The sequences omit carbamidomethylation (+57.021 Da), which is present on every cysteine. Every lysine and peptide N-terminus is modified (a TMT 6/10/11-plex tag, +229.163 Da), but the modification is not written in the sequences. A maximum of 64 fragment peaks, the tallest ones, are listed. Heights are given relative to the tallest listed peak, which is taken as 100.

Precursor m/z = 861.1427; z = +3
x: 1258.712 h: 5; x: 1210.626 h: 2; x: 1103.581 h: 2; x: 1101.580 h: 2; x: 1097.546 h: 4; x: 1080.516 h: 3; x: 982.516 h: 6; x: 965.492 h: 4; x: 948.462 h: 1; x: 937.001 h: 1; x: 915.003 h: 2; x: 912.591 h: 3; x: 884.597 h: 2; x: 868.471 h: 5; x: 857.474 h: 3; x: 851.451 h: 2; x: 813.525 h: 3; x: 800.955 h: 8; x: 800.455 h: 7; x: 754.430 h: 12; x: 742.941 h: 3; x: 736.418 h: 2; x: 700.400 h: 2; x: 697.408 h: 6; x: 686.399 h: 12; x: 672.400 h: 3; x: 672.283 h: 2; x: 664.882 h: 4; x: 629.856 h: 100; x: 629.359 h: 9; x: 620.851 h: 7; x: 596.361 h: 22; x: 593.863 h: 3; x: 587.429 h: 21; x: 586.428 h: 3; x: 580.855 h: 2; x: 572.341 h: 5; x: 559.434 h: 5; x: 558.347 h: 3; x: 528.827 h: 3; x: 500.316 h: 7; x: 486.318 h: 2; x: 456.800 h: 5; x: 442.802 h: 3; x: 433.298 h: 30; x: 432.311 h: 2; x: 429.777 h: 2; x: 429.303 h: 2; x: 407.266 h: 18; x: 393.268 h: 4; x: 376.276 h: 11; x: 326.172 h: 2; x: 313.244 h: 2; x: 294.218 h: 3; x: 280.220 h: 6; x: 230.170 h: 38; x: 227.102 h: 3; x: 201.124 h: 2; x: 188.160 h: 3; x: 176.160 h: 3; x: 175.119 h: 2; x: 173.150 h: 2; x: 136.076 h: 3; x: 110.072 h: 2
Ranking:
#1 KPEVSGSDILDNNGTYGK (very strong)
Chemical formula: C104[13C]12H188N25[15N]3O37
Calculated mass: 2580.4004 Da
Precursor error: +2.3 ppm
Explained intensity: 84%
Cleavages seen: 16 of 17
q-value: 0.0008
From protein: Protein kinase C delta type (Prkcd, P28867)
Protein's organism: Mus musculus
Precursor neutral mass: 2580.406 Da
Annotation: 376.276 is y1, 433.298 is y2, 596.361 is y3, 697.408 is y4, 754.430 is y5, 868.471 is y6, 982.516 is y7, 1097.546 is y8, 1210.626 is y9, 587.429 is b1, 294.218 is b1 2+, 813.525 is b3, 407.266 is b3 2+, 912.591 is b4, 456.800 is b4 2+, 500.316 is b5 2+, 528.827 is b6 2+, 572.341 is b7 2+, 1258.712 is b8, 629.856 is b8 2+, 686.399 is b9 2+, 742.941 is b10 2+, 800.455 is b11 2+, 857.474 is b12 2+, 1103.581 is b17 2+, 736.418 is y5-H2O, 851.451 is y6-NH3, 965.492 is y7-NH3, 1080.516 is y8-NH3, 620.851 is b8-H2O 2+, 559.434 is a1, 884.597 is a4, 227.102 is PE internal, 326.172 is PEV internal, 136.076 is immonium Y, 230.170 is whole tag, 800.955 is b11 2+ 13C

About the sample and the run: The specimen is from Mus musculus. Conditions of this sample: strain: C57BL/6 background; material: tibialis anterior muscle; health: mixed: healthy and Duchenne muscular dystrophy models; time: 16 weeks of age; multiplexed genotypes: wild type, mdx, mdx52 (3 mice each); fraction: IEF fraction 50. Digestion was done with trypsin. Mass spectrometer: Q Exactive. Fragmentation method: HCD.